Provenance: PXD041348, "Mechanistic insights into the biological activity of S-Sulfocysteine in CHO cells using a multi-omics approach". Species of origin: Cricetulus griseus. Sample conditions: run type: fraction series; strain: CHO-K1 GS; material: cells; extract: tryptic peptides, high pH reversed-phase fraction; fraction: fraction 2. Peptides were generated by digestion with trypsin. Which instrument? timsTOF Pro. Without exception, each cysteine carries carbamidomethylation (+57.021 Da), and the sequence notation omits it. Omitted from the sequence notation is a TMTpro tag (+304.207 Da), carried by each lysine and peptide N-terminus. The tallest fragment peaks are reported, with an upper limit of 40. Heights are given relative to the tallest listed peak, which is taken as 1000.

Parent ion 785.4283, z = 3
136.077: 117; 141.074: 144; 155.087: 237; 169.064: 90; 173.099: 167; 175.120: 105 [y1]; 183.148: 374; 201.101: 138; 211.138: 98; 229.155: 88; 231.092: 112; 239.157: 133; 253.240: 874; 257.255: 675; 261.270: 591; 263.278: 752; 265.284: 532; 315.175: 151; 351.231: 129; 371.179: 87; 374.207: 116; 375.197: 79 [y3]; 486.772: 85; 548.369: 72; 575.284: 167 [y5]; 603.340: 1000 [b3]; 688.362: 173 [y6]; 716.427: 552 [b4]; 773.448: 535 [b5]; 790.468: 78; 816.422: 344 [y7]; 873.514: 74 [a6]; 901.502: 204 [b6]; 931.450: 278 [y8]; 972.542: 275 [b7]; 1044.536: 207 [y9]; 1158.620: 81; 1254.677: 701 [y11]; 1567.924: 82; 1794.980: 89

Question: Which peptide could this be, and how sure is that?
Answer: PSNIGQAQPIIDQLAEEAR, 0.99

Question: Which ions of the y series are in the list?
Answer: y1, y3, y5, y6, y7, y8, y9 and y11.

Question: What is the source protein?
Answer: Poly(U)-binding-splicing factor PUF60 (Puf60, A0A8C2MFY3), residues 210 to 228 (shared; other genes: 1).

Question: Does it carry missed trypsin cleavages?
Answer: Missed cleavages: none.

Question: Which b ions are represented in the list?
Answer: b3, b4, b5, b6 and b7.